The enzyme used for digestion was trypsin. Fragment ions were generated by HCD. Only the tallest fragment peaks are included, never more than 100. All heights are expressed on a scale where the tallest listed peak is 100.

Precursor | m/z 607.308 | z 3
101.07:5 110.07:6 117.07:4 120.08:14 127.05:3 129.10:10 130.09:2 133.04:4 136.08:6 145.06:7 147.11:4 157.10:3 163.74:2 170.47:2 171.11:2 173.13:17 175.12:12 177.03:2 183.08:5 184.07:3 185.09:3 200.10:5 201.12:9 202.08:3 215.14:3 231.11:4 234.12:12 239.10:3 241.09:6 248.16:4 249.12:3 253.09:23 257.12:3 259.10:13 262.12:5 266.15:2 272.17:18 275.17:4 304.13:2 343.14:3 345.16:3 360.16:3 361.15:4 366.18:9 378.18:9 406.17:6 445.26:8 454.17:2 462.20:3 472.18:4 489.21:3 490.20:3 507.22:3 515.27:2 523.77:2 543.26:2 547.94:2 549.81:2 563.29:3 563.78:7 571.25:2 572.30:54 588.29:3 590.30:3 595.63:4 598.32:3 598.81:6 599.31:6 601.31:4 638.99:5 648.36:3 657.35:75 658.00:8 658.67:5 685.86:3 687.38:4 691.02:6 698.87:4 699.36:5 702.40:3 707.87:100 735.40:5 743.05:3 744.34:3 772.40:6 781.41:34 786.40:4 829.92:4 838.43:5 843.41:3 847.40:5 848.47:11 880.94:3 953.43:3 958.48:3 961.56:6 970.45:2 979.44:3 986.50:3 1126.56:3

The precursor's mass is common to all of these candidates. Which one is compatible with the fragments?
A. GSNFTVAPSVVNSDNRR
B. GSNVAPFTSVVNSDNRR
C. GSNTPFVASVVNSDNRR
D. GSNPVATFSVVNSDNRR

Option A: GSNFTVAPSVVNSDNRR. Matched b and y ions: 12 for A, 7 for B, 7 for C and 7 for D.

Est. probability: 0.99
Ions assigned: y1 at 175.12; y3 at 445.26; y9^2+ at 523.77; y10^2+ at 572.30; y12^2+ at 657.35; y13^2+ at 707.87; y14^2+ at 781.41; y15^2+ at 838.43; b2 at 145.06; b3 at 259.10; b4 at 406.17; b5 at 507.22; y4-17 at 543.26; y6-17 at 744.34; y10-17 at 1126.56; y10-18^2+ at 563.29; y10-17^2+ at 563.78; y11-18^2+ at 598.81; y13-18^2+ at 698.87; y13-17^2+ at 699.36; y14-18^2+ at 772.40; y15-17^2+ at 829.92; b2-18 at 127.05; b3-18 at 241.09; b5-18 at 489.21; b5-17 at 490.20; b9-18 at 843.41; a2 at 117.07; a3 at 231.11; a4 at 378.18; prec-18^3+ at 601.31; PS-28 internal at 157.10; VA internal at 171.11; TV-28 internal at 173.13; SN-18 internal at 184.07; PS internal at 185.09; TV internal at 201.12; SN internal at 202.08; NF-28 internal at 234.12; FT internal at 249.12; NF internal at 262.12; immonium F at 120.08